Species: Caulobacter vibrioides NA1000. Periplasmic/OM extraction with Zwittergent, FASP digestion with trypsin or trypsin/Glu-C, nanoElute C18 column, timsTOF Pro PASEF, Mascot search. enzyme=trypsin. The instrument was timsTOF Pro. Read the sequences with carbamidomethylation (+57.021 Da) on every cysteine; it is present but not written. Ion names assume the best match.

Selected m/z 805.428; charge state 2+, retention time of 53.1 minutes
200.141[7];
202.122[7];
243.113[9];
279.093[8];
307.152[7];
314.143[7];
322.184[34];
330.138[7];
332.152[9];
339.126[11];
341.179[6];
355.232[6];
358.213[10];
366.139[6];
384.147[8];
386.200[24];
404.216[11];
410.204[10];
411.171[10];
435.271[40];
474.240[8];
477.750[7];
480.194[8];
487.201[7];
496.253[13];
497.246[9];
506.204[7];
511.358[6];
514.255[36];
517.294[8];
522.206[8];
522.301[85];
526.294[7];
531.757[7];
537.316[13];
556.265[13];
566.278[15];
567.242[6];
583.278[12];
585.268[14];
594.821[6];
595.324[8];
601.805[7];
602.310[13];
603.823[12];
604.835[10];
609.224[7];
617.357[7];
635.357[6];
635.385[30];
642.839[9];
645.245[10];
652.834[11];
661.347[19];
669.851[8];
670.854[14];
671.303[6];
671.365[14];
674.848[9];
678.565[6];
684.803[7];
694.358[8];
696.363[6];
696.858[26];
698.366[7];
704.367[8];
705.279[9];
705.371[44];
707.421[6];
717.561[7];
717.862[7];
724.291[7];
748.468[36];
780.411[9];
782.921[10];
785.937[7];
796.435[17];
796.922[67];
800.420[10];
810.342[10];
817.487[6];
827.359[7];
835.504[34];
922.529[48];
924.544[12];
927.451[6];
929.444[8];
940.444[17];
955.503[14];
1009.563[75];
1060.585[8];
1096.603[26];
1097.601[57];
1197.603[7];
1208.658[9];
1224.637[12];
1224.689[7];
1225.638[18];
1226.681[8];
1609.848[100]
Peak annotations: y2 at 322.184, y3 at 435.271, y4 at 522.301, y5 at 635.385, y6 at 748.468, y7 at 835.504, y8 at 922.529, y9 at 1009.563, y10 at 1096.603, y11 at 1224.637, y12(2+) at 669.851, y13(2+) at 705.371, b4 at 386.200, b5 at 514.255, y7-H2O at 817.487, y11-H2O(2+) at 603.823, y12-NH3(2+) at 661.347, y13-H2O(2+) at 696.363, y13-NH3(2+) at 696.858, b5-H2O at 496.253, b6-H2O at 583.278, b7-NH3 at 671.303, parent-H2O(2+) at 796.435, parent-NH3(2+) at 796.922, parent at 1609.848, int(ANQ) at 314.143, int(NQS) at 330.138, y11 isotope at 1225.638
Sequences that fit: {"SIANQSSSSILSLFR": 0.99}
Formula: C69H116N20O24
Cleavages seen: 12 of 14
Measured neutral mass: 1608.841 Da
Termini: one end was not made by the enzyme